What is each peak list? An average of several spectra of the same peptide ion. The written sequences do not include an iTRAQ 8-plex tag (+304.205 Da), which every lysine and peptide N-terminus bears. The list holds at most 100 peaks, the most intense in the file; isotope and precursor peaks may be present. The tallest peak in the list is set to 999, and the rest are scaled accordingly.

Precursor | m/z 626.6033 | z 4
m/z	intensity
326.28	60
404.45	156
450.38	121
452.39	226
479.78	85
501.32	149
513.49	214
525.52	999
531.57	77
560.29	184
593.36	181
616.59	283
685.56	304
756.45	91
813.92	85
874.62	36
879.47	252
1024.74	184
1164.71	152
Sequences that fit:
1. WAM(ox)LGVAGM(ox)LLPEVFTK (prob. 40%)
2. W(ox)AMLGVAGM(ox)LLPEVFTK (prob. 20%)
Assigned peaks, assuming the first: 1024.74 is y6 | 879.47 is b5 | 525.52 is b7^2

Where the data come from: Organism of origin: Arabidopsis thaliana. MS2 fragmentation method: CID. Low-resolution MS/MS; allow 0.5 m/z on fragment masses.